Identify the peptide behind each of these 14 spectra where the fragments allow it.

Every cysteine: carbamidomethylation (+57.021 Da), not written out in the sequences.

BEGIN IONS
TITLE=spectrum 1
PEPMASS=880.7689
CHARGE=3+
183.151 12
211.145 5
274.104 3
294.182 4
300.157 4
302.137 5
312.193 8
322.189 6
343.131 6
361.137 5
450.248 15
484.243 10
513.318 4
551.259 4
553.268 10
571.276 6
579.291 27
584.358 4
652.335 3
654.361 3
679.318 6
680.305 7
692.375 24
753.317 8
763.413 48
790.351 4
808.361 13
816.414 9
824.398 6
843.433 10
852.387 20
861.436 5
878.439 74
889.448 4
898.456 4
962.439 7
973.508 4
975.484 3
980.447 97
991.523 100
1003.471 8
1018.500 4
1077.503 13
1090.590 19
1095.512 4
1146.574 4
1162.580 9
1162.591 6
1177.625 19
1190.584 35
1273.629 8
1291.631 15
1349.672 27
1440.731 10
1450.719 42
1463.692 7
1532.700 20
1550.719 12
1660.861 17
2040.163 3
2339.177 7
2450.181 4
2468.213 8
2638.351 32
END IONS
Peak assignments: 322.189 y2 +FR, 450.248 y3 +Q, 579.291 y4 +E, 692.375 y5 +L, 763.413 y6 +A, 878.439 y7 +D, 991.523 y8 +L, 1090.590 y9 +V, 1177.625 y10 +S, 1349.672 y12 +GD, 1450.719 y13 +T, 1660.861 y15 +PI, 2339.177 y22, 2468.213 y23 +E, 302.137 b3 +TAE, 753.317 b8, 852.387 b9 +V, 980.447 b10 +Q, 1077.503 b11 +P, 1190.584 b12 +I, 1291.631 b13 +T, 1463.692 b15 +GD, 1550.719 b16 +S, 973.508 y8-H2O, 962.439 b10-H2O, 1273.629 b13-H2O, 1532.700 b16-H2O, 824.398 a9, 1162.591 a12, 183.151 internal PI-CO, 211.145 internal PI, 274.104 internal TGD, 294.182 internal PIT-H2O, 300.157 internal LDA, 312.193 internal PIT, 361.137 internal TGDS, 484.243 internal PITGD, 571.276 internal PITGDS
Proposed peptides:
1. TAEGGAEHVQPITGDSVLDALEQFR 0.50
2. TAEGGAEHVQPITGDSVLDAIEQFR 0.50

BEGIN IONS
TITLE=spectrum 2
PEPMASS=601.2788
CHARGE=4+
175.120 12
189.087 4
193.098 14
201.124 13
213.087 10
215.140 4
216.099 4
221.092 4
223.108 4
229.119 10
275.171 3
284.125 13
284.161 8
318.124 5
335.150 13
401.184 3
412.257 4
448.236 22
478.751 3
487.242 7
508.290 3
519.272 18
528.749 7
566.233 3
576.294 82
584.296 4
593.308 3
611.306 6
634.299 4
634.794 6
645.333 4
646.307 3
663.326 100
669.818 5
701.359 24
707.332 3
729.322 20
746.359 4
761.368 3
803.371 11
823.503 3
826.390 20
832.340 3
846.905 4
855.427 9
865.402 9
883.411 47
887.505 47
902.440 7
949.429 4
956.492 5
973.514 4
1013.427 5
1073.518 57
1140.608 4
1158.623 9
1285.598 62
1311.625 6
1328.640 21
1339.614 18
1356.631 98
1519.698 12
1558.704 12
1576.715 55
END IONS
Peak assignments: 175.120 y1 +R, 335.150 y2 +C, 448.236 y3 +L, 519.272 y4 +A, 576.294 y5 +G, 663.326 y6 +S, 826.390 y7 +Y, 883.411 y8 +G, 508.290 b4, 1073.518 b9, 1285.598 b11 +PD, 1356.631 b12 +A, 1519.698 b13 +Y, 1576.715 b14 +G, 318.124 y2-NH3, 865.402 y8-H2O, 528.749 b9-NH3²⁺, 634.299 b11-H2O²⁺, 634.794 b11-NH3²⁺, 1339.614 b12-NH3, 669.818 b12-H2O²⁺, 1558.704 b14-H2O, 1328.640 a12, 193.098 internal YG-CO, 213.087 internal DP, 216.099 internal SGA, 221.092 internal YG, 284.125 internal PDA
Proposed peptides:
1. KLEHHAQNDPDAYGYSGALCR 0.99
Share of listed intensity explained: 74%
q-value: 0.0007
Stretches of unproven order: K1-H4, H5-D9, P10-D11

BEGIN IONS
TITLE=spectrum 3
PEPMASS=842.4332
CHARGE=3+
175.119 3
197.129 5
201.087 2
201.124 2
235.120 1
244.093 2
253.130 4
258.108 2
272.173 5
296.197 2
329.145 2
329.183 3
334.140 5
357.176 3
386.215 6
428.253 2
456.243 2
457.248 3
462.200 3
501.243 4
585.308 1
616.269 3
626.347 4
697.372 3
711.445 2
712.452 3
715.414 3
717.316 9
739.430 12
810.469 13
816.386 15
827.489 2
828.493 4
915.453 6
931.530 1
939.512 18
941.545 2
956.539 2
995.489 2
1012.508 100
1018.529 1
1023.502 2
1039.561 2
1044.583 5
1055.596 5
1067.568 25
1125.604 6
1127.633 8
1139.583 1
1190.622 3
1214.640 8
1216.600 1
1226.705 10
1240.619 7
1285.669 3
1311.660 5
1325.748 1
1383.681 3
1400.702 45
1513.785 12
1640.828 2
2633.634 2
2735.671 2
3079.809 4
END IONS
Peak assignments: 175.119 y1 +R, 272.173 y2 +P, 386.215 y3 +N, 501.243 y4 +D, 616.269 y5 +D, 717.316 y6 +T, 816.386 y7 +V, 915.453 y8 +V, 1012.508 y9 +P, 1125.604 y10 +I, 1240.619 y11 +D, 1311.660 y12 +A, 626.347 b6, 739.430 b7 +I, 810.469 b8 +A, 939.512 b9 +E, 1067.568 b10 +Q, 1214.640 b11 +F, 1285.669 b12 +A, 1400.702 b13 +D, 1513.785 b14 +I, 995.489 y9-NH3, 1383.681 b13-NH3, 197.129 internal PV, 201.087 internal AE, 201.124 internal VT, 258.108 internal EQ, 296.197 internal PVV, 329.145 internal AEQ, 334.140 internal FAD, 462.200 internal QFAD
Proposed peptides:
1. RPLMGAIAEQFADIPVVTDDNPR 0.99
Share of listed intensity explained: 79%
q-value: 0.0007
Stretches of unproven order: R1-A6

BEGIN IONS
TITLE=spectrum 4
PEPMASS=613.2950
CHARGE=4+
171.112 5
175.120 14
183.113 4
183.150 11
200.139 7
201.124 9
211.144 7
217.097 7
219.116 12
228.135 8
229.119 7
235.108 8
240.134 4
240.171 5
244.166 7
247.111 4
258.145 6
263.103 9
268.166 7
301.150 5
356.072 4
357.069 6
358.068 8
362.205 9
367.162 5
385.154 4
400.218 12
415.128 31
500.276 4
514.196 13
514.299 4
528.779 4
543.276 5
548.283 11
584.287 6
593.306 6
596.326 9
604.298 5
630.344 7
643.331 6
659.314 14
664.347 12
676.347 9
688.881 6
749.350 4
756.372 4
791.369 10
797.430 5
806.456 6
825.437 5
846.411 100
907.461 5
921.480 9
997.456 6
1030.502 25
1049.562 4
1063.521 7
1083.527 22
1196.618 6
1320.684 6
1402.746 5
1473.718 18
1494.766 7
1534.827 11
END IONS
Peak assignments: 362.205 y3 +SQK, 548.283 y4 +W, 676.347 y5 +Q, 791.369 y6 +D, 1083.527 b10, 1196.618 b11 +I, 1473.718 b13 +YN, 258.145 y2-NH3, 659.314 y5-NH3
Proposed peptides:
1. KTAICGTDVHIYNWDQWSQK 0.90
Share of listed intensity explained: 17%
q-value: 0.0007
Stretches of unproven order: K1-H10, Y12-N13, S18-K20

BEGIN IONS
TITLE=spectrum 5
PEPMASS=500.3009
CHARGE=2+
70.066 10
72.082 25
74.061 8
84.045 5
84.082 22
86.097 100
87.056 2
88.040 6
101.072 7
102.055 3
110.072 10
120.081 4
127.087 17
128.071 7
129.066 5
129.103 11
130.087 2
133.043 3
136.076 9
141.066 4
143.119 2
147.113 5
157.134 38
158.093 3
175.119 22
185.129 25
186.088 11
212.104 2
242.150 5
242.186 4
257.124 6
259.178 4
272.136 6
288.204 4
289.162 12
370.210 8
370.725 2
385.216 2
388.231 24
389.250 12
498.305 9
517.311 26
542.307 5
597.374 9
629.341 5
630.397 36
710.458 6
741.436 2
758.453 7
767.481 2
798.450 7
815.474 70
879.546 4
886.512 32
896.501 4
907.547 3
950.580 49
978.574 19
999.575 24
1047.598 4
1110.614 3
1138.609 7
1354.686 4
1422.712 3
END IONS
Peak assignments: 175.119 y1 +R, 288.204 y2 +I, 389.250 y3 +T, 517.311 y4 +Q, 630.397 y5 +I, 758.453 y6 +Q, 815.474 y7 +G, 886.512 y8 +A, 185.129 b2 +LA, 242.150 b3 +G, 370.210 b4 +Q, 158.093 y1-NH3, 370.725 y6-H2O²⁺, 798.450 y7-NH3, 157.134 a2, 129.066 internal AG, 186.088 internal GQ, 257.124 internal AGQ, 74.061 imm(T), 84.045 imm(Q-NH3), 86.097 imm(L/I), 101.072 imm(Q)
Proposed peptides:
1. LAGQIQTIR 0.99
Share of listed intensity explained: 55%
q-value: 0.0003
Stretches of unproven order: none

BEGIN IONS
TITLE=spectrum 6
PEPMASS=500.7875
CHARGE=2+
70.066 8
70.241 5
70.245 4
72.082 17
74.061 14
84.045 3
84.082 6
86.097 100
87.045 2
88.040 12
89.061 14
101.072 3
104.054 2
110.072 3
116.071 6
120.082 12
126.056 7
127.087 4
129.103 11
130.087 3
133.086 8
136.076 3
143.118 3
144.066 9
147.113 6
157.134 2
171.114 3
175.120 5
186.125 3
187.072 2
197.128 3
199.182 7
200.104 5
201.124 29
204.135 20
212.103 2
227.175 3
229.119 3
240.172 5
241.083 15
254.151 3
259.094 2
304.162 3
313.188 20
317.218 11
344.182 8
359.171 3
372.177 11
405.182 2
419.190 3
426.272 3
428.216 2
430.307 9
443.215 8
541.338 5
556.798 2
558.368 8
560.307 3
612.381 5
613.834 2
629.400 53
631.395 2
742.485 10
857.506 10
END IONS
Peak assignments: 147.113 y1 +K, 204.135 y2 +G, 317.218 y3 +L, 430.307 y4 +L, 558.368 y5 +Q, 629.400 y6 +A, 742.485 y7 +I, 857.506 y8 +D, 144.066 b1 +[Acetyl]-T, 259.094 b2 +D, 372.177 b3 +I, 443.215 b4 +A, 129.103 y1-H2O, 130.087 y1-NH3, 186.125 y2-H2O, 541.338 y5-NH3, 612.381 y6-NH3, 241.083 b2-H2O, 116.071 a1, 344.182 a3, 143.118 internal LG-CO, 171.114 internal LG, 199.182 internal LL-CO, 200.104 internal AQ, 201.124 internal DI-CO, 227.175 internal LL, 229.119 internal DI, 313.188 internal IAQ, 426.272 internal IAQL, 428.216 internal DIAQ, 74.061 imm(T), 84.045 imm(Q-NH3), 84.082 imm(K-NH3), 86.097 imm(L/I), 88.040 imm(D), 101.072 imm(Q)
Proposed peptides:
1. [Acetyl]-TDIAQLLGK 0.99
Share of listed intensity explained: 77%
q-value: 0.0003
Stretches of unproven order: none

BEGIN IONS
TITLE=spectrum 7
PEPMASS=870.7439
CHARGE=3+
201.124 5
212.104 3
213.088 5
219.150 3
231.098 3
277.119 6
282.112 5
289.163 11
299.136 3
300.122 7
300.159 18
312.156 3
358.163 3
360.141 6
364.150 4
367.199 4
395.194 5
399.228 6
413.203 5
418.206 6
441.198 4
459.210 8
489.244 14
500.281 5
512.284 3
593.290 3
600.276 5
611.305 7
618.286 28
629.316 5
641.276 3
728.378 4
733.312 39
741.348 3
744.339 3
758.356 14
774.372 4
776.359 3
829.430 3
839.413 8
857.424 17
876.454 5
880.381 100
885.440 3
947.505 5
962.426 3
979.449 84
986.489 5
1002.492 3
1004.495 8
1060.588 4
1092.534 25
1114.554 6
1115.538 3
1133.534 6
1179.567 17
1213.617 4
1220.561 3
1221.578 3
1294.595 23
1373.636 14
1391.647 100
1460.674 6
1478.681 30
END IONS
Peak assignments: 289.163 y2 +NR, 418.206 y3 +E, 489.244 y4 +A, 618.286 y5 +E, 733.312 y6 +D, 880.381 y7 +F, 979.449 y8 +V, 1092.534 y9 +I, 1179.567 y10 +S, 300.159 b3 +GLE, 399.228 b4 +V, 629.316 b6 +TE, 758.356 b7 +E, 857.424 b8 +V, 1004.495 b9 +F, 1133.534 b10 +E, 1220.561 b11 +S, 600.276 y5-H2O, 962.426 y8-NH3, 1373.636 y12-NH3, 1460.674 y13-NH3, 611.305 b6-H2O, 839.413 b8-H2O, 986.489 b9-H2O, 1115.538 b10-H2O, 829.430 a8, 201.124 internal VT, 212.104 internal PN, 213.088 internal TE-H2O, 231.098 internal TE, 277.119 internal FE, 299.136 internal SPN, 358.163 internal EEV, 360.141 internal TEE, 364.150 internal FES, 459.210 internal EVTE
Proposed peptides:
1. GLEVTEEVFESPNSIVFDEAENR 0.99
Share of listed intensity explained: 66%
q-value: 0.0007
Stretches of unproven order: G1-E3, T5-E6, P12-N13, N22-R23

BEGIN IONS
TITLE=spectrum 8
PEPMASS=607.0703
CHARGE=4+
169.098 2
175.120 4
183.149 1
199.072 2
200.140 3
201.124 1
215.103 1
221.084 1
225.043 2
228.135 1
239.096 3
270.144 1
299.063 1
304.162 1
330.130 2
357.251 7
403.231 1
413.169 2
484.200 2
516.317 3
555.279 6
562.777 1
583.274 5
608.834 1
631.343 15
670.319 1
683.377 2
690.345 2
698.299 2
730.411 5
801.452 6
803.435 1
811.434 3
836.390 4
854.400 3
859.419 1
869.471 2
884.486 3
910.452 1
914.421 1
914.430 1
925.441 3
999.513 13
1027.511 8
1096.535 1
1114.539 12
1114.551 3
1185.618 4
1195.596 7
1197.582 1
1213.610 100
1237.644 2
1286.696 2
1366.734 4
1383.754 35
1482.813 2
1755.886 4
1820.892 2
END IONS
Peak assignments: 357.251 y3 +PIK, 1286.696 y12, 1383.754 y13 +P, 1482.813 y14 +V, 228.135 b2 +NL, 670.319 b6, 690.345 b20³⁺, 1366.734 y13-NH3, 683.377 y13-H2O²⁺, 869.471 y17-H2O²⁺, 854.400 b8-H2O, 925.441 b9-H2O, 200.140 a2, 270.144 internal PAT
Proposed peptides:
1. NLQQGETTAVPATAQNHGHLPIK 0.90
Share of listed intensity explained: 21%
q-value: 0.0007
Stretches of unproven order: N1-L2, Q3-E6, T7-A9, A12-L20, P21-K23

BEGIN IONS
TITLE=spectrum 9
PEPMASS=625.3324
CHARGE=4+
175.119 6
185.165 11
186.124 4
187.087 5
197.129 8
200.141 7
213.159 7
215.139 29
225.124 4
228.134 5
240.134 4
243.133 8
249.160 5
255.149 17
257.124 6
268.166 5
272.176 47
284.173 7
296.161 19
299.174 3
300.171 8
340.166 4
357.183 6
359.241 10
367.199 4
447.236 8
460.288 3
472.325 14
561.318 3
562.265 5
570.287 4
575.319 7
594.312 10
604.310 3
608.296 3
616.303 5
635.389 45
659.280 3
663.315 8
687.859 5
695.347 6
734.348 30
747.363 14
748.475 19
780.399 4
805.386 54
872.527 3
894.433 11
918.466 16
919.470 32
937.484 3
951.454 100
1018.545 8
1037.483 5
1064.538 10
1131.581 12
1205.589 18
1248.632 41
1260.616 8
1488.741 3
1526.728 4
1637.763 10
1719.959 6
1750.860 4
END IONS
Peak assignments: 175.119 y1 +R, 359.241 y3 +IA, 472.325 y4 +I, 635.389 y5 +Y, 748.475 y6 +L, 213.159 b2 +VI, 1637.763 b15, 1750.860 b16 +I, 185.165 a2
Proposed peptides:
1. VIMVDHEGNKVDGDQILYIIAR 0.90
Share of listed intensity explained: 16%
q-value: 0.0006
Stretches of unproven order: V1-I2, M3-Q15, I20-A21

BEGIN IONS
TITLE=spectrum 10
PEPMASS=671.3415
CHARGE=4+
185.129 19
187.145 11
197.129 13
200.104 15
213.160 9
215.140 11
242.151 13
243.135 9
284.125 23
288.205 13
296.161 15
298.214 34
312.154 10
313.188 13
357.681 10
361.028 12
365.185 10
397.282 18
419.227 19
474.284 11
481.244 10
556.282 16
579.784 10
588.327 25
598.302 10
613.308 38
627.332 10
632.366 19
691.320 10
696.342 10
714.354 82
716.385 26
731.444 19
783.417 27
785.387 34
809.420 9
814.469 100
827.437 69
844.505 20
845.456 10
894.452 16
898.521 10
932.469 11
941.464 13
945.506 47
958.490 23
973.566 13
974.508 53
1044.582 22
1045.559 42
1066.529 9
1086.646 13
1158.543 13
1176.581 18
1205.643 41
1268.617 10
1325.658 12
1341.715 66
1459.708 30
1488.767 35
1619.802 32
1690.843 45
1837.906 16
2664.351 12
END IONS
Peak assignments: 419.227 y5, 556.282 y6 +H, 613.308 y7 +G, 714.354 y8 +T, 357.681 y8²⁺, 827.437 y9 +L, 974.508 y10 +F, 1176.581 y12 +MA, 1459.708 y15 +PGE, 1837.906 y18 +HLQ, 200.104 b2 +QA, 313.188 b3 +L, 845.456 b8, 1268.617 b25²⁺, 696.342 y8-H2O, 809.420 y9-H2O, 785.387 y16-H2O²⁺, 296.161 b3-NH3, 481.244 b5-NH3, 1205.643 b11-H2O, 1488.767 b14-H2O, 1619.802 b15-H2O, 1690.843 b16-H2O, 185.129 internal AL, 187.145 internal LT-CO, 197.129 internal LT-H2O, 215.140 internal LT, 242.151 internal LQ, 284.125 internal PGE
Proposed peptides:
1. QALQGVTFHLQPGEMAFLTGHSGAGK 0.99
Share of listed intensity explained: 50%
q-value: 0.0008
Stretches of unproven order: Q1-A2, Q4-F8, H9-Q11, P12-E14, M15-A16, S22-G25

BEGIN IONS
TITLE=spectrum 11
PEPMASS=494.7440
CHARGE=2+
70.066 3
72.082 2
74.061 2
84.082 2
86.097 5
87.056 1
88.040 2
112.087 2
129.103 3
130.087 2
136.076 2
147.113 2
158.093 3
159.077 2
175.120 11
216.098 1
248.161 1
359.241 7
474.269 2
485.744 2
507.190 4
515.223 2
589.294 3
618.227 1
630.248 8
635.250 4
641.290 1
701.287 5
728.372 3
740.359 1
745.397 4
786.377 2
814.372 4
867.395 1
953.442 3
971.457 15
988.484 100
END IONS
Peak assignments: 175.120 y1 +R, 359.241 y3 +AL, 474.269 y4 +D, 589.294 y5 +D, 745.397 y6 +R, 515.223 b4, 630.248 b5 +D, 701.287 b6 +A, 814.372 b7 +L, 158.093 y1-NH3, 728.372 y6-NH3, 87.056 a1, 216.098 a2, 786.377 a7, 485.744 p-H2O²⁺, 988.484 p, 86.097 imm(L/I), 88.040 imm(D), 112.087 imm(R-NH3)
Proposed peptides:
1. NERDDALR 0.99
Share of listed intensity explained: 76%
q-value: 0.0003
Stretches of unproven order: N1-E2

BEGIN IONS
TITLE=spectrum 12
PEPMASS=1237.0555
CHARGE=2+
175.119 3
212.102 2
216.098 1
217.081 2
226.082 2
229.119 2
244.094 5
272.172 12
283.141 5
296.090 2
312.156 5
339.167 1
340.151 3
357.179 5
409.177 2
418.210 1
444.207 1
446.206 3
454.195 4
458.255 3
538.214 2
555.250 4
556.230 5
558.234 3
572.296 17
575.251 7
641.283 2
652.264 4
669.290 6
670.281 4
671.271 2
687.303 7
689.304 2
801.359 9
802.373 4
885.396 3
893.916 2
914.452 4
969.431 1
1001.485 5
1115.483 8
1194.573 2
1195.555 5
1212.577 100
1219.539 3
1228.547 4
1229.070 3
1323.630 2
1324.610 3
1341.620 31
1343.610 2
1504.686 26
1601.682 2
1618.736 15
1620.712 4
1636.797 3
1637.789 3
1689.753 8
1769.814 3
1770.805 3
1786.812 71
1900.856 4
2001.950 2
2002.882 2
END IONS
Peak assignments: 175.119 y1 +R, 272.172 y2 +P, 458.255 y3 +W, 572.296 y4 +N, 801.359 y6 +ND, 914.452 y7 +I, 1001.485 y8 +S, 1212.577 y10 +PN, 1341.620 y11 +E, 1504.686 y12 +Y, 1618.736 y13 +N, 1689.753 y14 +A, 893.916 y15²⁺ +P, 1900.856 y16 +N, 244.094 b2 +QD, 357.179 b3 +I, 687.303 b6 +DTN, 969.431 b9 +PAN, 1786.812 b16, 1194.573 y10-H2O, 1195.555 y10-NH3, 1323.630 y11-H2O, 1324.610 y11-NH3, 1601.682 y13-NH3, 1769.814 y15-NH3, 885.396 y15-NH3²⁺, 226.082 b2-H2O, 339.167 b3-H2O, 340.151 b3-NH3, 454.195 b4-H2O, 555.250 b5-H2O, 556.230 b5-NH3, 669.290 b6-H2O, 670.281 b6-NH3, 1115.483 b10-NH3, 216.098 a2, 1228.547 p-NH3²⁺, 212.102 internal NP, 217.081 internal DT, 229.119 internal DI, 283.141 internal NPA, 446.206 internal PANY, 575.251 internal PANYE, 1770.805 y15-NH3 isotope
Proposed peptides:
1. QDIDTNPANYEPNSINDNWPR 0.99
Share of listed intensity explained: 89%
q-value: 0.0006
Stretches of unproven order: Q1-D2, D4-T5, P12-N13

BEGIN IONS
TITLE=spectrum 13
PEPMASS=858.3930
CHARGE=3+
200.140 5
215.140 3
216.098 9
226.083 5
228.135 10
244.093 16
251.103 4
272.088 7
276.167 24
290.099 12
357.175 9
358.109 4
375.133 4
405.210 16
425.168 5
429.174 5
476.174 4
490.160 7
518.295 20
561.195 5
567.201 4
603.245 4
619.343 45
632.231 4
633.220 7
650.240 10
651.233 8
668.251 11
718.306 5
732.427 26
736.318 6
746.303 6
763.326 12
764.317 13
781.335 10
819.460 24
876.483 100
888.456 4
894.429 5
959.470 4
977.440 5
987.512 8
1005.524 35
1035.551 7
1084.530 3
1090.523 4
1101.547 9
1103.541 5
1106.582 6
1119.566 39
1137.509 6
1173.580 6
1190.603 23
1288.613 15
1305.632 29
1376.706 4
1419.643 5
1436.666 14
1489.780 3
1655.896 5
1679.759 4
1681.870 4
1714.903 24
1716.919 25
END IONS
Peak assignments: 276.167 y2 +TR, 405.210 y3 +E, 518.295 y4 +L, 619.343 y5 +T, 732.427 y6 +L, 819.460 y7 +S, 876.483 y8 +G, 1005.524 y9 +E, 1119.566 y10 +N, 1190.603 y11 +A, 1305.632 y12 +D, 1436.666 y13 +M, 1679.759 y15 +NE, 290.099 b3 +SSD, 567.201 b5 +YN, 668.251 b6 +T, 781.335 b7 +I, 894.429 b8 +I, 1137.509 b10 +NE, 987.512 y9-H2O, 1101.547 y10-H2O, 1173.580 y11-NH3, 1288.613 y12-NH3, 1419.643 y13-NH3, 272.088 b3-H2O, 650.240 b6-H2O, 651.233 b6-NH3, 763.326 b7-H2O, 764.317 b7-NH3, 200.140 internal IN-CO, 215.140 internal TI, 216.098 internal NT, 226.083 internal NE-H2O, 228.135 internal IN, 244.093 internal NE, 357.175 internal INE, 375.133 internal NEM, 490.160 internal NEMD
Proposed peptides:
1. SSDYNTIINEMDANEGSLTLETR 0.99
Share of listed intensity explained: 79%
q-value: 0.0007
Stretches of unproven order: S1-D3, Y4-N5, N9-E10, T22-R23

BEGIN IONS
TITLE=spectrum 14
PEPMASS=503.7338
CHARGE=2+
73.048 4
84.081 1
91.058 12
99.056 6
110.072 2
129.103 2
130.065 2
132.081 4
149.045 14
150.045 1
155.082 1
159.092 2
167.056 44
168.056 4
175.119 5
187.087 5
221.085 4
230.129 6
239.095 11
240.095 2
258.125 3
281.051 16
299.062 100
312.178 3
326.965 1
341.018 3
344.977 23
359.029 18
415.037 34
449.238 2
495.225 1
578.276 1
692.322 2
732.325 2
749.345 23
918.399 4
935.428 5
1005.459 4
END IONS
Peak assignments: 175.119 y1 +R, 312.178 y2 +H, 449.238 y3 +H, 578.276 y4 +E, 692.322 y5 +N, 749.345 y6 +G, 935.428 y7 +W, 258.125 b2 +AW, 732.325 y6-NH3, 918.399 y7-NH3, 230.129 a2, 495.225 p-NH3²⁺, 110.072 imm(H), 159.092 imm(W)
Proposed peptides:
1. AWGNEHHR 0.99
Share of listed intensity explained: 16%
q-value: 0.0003
Stretches of unproven order: none

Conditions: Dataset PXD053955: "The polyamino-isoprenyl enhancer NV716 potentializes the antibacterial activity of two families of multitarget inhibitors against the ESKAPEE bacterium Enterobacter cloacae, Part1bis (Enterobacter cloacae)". Sampled organism(s): Enterobacter cloacae. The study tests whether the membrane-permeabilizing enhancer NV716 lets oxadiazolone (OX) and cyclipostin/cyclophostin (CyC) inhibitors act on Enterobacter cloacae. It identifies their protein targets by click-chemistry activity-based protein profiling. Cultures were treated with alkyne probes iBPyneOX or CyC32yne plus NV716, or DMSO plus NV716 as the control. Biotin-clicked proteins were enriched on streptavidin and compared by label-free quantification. Protein digestion was performed with trypsin. Instrument used: Q Exactive Plus. Peaks come from MaxQuant's processed lists, in which most multiply charged fragments are given as 1+.